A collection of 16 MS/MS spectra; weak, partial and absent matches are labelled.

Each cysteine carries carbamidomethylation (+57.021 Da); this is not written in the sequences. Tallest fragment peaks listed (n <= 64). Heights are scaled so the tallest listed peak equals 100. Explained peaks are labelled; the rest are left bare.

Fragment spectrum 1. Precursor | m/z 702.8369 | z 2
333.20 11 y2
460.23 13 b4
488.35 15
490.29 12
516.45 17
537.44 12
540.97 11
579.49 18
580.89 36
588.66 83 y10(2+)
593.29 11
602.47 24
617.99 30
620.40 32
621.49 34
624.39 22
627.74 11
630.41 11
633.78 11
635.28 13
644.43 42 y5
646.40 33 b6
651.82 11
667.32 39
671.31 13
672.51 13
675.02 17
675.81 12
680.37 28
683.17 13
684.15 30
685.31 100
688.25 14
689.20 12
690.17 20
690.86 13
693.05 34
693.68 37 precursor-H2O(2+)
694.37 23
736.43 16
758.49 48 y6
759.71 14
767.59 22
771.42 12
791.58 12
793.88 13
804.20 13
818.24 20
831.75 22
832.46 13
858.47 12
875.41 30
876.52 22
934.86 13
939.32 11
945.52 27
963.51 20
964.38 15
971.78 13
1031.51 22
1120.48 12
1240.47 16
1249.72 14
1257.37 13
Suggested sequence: VECASVNPVDWK with an M+1 precursor (fairly high)
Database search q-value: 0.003; Measured neutral mass: 1403.659 Da (M+1 peak)

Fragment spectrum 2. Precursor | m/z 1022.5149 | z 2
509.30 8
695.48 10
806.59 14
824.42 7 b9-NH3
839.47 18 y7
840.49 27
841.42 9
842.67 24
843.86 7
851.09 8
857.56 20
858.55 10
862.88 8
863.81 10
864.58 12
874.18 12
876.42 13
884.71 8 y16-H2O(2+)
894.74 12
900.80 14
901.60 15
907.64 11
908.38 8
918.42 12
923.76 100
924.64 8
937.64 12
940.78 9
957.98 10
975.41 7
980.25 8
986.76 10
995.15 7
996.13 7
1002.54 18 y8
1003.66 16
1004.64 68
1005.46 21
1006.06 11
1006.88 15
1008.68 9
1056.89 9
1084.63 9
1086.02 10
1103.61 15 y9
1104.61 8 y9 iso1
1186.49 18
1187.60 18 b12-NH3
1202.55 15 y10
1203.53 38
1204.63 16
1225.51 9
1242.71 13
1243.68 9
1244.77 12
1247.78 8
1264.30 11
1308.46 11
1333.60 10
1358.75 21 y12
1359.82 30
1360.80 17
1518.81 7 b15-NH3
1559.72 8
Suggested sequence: EAGNLTVGVVTYPFSFEGR with an M+1 precursor (fairly high)
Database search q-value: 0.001; Measured neutral mass: 2043.015 Da (M+1 peak)

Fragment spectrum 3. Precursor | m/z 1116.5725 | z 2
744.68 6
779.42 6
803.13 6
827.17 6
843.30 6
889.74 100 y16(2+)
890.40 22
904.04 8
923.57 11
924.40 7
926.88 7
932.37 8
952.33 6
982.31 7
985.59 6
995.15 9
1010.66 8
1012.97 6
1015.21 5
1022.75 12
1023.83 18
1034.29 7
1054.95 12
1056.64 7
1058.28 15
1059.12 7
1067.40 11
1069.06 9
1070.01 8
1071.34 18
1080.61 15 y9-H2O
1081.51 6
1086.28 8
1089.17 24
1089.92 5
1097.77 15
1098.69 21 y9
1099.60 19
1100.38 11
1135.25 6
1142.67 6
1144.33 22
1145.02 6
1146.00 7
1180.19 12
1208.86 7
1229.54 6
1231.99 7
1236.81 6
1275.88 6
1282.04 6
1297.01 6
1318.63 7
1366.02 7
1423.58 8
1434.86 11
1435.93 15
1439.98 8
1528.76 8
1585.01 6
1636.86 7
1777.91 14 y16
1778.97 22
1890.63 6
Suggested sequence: VSGPLPPGPTTEIGYSIDQFR with an M+1 precursor (medium)
Measured neutral mass: 2231.130 Da (M+1 peak)

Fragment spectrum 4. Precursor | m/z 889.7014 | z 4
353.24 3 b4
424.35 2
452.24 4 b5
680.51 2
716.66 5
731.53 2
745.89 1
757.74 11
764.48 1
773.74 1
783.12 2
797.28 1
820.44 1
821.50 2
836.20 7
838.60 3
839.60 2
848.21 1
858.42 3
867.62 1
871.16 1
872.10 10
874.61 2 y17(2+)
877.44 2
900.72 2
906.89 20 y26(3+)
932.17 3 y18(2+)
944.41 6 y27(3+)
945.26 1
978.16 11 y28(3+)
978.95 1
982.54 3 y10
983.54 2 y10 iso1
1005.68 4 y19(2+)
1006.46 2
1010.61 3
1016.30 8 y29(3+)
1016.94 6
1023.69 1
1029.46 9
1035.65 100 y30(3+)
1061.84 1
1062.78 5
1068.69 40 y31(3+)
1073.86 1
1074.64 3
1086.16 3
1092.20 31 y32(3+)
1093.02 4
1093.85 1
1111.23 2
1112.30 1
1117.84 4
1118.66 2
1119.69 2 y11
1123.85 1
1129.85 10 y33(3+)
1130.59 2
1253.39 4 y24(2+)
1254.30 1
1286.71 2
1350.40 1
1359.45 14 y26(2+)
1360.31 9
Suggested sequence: APIAVGDTLPDGTLSHFDSNDALQHVSIHSLAAGK with an M+1 precursor (fairly high) or APIAVGDTLPDGTLSHFDSN(+0.98)DALQHVSIHSLAAGK (very low)
The extra dalton could be deamidation or an isotope peak.
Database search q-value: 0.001; Measured neutral mass: 3554.776 Da (M+1 peak)

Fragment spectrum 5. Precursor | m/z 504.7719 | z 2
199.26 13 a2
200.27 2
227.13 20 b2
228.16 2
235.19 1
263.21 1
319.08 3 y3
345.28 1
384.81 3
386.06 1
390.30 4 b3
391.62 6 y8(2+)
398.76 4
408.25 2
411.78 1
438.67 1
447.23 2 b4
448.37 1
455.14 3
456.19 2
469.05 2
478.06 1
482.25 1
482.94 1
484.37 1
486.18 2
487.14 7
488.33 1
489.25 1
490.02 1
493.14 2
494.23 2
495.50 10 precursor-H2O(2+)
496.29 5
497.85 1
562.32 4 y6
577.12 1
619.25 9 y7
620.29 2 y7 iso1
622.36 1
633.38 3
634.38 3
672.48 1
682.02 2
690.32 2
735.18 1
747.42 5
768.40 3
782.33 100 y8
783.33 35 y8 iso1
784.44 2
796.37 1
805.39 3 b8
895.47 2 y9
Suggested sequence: IIYGGSVN(+0.98)GK (high)
Precursor mass error: +0.5 ppm; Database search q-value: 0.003; Measured neutral mass: 1007.529 Da

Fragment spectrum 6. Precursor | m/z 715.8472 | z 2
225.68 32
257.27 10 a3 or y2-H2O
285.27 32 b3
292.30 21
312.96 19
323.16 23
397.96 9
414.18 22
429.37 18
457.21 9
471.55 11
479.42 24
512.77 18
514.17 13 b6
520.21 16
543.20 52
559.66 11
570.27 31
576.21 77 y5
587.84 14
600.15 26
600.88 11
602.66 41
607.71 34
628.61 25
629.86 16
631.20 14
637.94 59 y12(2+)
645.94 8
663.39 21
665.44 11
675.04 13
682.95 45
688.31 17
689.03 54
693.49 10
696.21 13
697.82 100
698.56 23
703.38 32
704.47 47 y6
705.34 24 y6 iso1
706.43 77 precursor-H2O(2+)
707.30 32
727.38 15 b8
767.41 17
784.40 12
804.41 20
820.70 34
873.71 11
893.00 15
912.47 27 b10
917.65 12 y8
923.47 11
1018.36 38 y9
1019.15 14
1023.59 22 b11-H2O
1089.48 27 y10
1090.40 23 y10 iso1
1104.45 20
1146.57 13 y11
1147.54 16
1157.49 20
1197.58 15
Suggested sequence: GVQGATNVQGEDQK (high)
Precursor mass error: +0.1 ppm; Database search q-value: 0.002; Measured neutral mass: 1429.680 Da; Termini: one end was not made by the enzyme

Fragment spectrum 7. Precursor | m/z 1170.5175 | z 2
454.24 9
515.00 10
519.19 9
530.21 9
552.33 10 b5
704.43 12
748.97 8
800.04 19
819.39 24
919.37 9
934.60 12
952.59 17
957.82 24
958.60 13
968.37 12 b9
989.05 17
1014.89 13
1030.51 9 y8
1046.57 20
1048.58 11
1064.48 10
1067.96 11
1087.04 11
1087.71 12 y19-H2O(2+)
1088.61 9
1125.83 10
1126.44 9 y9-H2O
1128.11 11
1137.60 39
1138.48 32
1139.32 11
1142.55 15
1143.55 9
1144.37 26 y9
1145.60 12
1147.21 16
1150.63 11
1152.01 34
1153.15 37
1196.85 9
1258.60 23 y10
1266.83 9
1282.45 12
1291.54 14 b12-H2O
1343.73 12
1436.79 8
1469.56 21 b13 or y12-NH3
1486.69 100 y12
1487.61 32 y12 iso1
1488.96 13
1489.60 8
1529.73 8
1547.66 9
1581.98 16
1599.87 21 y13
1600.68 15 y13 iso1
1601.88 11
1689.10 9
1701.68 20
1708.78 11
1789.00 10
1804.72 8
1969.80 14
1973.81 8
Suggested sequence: FESSTSTIDLNNCFQNYNGK with an M+1 precursor (fairly high)
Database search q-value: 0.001; Measured neutral mass: 2339.020 Da (M+1 peak)

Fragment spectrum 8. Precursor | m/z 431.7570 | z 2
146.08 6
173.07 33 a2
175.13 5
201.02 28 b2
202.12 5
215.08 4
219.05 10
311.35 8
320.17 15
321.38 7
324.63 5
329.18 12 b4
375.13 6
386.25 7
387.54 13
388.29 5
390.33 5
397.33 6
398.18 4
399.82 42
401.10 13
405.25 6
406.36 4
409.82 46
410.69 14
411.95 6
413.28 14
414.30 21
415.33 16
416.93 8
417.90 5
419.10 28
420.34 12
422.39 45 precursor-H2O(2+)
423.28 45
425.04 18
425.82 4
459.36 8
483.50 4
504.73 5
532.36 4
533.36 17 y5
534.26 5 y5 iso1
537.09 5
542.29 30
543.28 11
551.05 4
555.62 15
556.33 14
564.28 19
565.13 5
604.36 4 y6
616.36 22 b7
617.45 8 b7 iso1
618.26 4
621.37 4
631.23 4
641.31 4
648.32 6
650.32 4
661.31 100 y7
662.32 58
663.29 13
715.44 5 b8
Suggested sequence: SLGAVTSVK with an M+1 precursor (high)
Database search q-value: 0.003; Measured neutral mass: 861.499 Da (M+1 peak)

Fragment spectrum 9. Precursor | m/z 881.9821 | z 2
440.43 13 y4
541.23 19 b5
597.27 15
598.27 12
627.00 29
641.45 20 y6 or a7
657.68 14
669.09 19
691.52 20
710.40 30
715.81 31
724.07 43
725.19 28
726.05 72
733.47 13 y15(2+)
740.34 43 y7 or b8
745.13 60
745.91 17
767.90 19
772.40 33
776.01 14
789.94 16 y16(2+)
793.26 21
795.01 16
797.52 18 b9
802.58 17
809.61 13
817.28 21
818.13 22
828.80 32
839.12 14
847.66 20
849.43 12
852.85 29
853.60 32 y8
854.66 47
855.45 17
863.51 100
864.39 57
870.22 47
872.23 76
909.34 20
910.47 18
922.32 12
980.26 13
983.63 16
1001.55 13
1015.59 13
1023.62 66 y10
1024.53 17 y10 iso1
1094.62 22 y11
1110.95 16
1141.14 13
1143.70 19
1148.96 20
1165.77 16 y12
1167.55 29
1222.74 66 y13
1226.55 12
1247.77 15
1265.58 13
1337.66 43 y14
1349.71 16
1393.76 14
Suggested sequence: LAIQN(+0.98)GAAGIIVSNHGAR (high)
Precursor mass error: +0.6 ppm; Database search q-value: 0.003; Measured neutral mass: 1761.950 Da

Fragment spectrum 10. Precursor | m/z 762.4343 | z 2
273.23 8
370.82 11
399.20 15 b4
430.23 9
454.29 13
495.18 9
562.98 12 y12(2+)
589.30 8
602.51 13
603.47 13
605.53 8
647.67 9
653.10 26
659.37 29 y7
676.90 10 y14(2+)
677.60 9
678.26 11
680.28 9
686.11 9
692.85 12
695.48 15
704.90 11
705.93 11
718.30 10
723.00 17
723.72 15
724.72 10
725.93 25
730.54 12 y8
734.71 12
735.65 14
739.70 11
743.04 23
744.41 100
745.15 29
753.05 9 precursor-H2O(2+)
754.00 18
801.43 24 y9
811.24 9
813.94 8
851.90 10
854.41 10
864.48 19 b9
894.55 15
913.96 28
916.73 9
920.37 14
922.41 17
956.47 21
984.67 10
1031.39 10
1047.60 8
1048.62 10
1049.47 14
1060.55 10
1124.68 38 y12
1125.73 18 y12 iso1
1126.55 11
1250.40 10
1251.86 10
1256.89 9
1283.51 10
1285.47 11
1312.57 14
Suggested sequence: GIDIPIIAAGGIADAR with an M+1 precursor (fairly high)
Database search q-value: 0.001; Measured neutral mass: 1522.854 Da (M+1 peak)

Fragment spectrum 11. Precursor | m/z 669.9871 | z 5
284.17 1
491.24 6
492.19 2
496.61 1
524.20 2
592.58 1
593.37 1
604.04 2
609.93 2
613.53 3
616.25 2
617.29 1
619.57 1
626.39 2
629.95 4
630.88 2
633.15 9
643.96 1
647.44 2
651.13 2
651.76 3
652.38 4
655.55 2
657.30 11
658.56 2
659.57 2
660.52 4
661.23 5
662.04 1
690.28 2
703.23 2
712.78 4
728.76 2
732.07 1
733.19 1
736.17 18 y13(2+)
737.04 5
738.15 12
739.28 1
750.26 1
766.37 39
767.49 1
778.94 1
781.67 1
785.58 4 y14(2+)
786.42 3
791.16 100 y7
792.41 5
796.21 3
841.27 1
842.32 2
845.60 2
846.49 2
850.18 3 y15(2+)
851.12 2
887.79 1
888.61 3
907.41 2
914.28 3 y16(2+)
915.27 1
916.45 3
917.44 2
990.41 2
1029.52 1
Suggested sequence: AIVITKPGGPEVLELQEVPDPELKPGHVIIR with an M+2 precursor (fairly high)
Measured neutral mass: 3344.899 Da (M+2 peak)

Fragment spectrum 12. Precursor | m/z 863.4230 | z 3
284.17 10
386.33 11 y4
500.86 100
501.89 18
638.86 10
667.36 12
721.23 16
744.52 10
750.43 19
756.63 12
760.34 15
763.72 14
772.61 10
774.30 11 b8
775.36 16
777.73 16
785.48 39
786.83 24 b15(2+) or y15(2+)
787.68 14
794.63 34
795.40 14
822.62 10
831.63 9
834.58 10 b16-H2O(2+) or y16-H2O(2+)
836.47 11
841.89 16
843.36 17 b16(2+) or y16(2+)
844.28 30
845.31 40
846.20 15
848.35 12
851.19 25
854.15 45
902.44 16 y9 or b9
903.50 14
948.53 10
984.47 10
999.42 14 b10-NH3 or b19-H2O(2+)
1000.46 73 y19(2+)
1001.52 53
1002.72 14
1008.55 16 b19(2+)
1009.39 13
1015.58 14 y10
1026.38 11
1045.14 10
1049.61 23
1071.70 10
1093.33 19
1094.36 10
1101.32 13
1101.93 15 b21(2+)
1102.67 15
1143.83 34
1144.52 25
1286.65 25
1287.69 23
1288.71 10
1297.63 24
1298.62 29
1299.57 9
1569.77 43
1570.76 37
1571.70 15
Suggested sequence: VEGSSEQGQNSLDQIIENSVSPAAK with an M+1 precursor (medium)
Measured neutral mass: 2587.247 Da (M+1 peak)

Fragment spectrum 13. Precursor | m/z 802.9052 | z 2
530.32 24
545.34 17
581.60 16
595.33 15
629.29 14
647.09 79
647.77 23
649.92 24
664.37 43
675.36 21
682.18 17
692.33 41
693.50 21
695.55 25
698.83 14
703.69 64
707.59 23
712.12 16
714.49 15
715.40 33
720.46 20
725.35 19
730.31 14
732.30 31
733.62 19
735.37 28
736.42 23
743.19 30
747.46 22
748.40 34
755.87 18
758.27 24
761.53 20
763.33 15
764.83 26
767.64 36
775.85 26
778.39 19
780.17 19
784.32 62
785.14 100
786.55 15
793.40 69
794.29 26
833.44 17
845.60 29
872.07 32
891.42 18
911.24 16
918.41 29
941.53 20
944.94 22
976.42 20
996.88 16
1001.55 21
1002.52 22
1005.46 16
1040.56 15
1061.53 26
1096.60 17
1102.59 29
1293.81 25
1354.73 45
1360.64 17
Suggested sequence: not identified
Measured neutral mass: 1603.796 Da

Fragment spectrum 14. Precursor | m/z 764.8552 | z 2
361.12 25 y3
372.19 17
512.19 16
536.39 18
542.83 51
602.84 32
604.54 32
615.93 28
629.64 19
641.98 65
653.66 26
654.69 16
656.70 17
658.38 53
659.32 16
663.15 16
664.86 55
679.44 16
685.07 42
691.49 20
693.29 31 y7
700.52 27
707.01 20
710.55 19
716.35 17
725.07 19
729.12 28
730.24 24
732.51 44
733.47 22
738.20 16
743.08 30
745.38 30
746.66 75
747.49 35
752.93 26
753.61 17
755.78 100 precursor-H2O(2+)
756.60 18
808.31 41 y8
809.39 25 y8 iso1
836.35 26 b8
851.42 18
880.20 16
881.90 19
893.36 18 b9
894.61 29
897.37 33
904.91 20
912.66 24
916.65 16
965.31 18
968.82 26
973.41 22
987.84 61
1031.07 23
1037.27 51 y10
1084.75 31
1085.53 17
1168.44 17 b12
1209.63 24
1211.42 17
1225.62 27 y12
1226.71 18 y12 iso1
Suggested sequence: GFVSTDNN(+0.98)GGFASVR (high)
Precursor mass error: +0.3 ppm; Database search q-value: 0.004; Measured neutral mass: 1527.696 Da

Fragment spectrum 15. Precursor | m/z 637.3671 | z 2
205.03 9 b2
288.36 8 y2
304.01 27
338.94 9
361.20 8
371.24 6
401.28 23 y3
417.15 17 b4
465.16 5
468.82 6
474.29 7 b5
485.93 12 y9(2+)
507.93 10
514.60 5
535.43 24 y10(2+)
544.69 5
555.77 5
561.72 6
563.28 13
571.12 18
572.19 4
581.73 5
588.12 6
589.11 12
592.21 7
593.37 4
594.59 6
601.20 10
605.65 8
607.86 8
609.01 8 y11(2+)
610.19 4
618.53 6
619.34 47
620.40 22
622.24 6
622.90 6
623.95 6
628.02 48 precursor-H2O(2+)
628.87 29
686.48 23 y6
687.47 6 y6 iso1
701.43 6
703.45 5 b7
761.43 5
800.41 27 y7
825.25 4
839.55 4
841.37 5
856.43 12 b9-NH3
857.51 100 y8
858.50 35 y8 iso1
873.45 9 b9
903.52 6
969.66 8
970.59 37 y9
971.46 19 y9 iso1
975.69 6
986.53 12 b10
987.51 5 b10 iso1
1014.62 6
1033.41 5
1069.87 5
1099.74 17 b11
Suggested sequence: GFVLGNN(+0.98)GILLR (fairly high)
Precursor mass error: +0.5 ppm; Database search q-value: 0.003; Measured neutral mass: 1272.720 Da

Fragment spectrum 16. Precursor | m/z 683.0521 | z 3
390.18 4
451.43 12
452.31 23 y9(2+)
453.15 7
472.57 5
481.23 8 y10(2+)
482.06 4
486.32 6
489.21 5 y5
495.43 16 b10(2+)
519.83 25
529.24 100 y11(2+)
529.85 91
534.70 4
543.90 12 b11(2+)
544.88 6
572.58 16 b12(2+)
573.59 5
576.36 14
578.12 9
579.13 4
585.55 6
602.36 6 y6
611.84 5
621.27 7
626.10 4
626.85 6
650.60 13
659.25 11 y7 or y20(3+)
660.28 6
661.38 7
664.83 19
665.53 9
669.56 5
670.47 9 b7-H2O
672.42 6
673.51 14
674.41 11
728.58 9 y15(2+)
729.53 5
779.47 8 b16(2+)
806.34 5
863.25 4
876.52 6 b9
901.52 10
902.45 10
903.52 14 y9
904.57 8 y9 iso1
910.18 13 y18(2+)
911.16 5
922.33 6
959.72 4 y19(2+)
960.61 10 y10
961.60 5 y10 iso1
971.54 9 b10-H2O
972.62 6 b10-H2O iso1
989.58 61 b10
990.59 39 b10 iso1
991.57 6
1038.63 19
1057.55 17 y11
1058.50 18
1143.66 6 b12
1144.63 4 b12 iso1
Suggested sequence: AGVLLHPTSLPGPFGIGDLGK with an M+1 precursor (high)
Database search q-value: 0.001; Measured neutral mass: 2046.134 Da (M+1 peak)

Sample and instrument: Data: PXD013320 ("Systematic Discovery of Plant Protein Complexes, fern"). The specimen is from Ceratopteris richardii. The protease here was trypsin. Instrument used: Orbitrap Fusion. Fragment masses are of low resolution, good to about 0.5 m/z.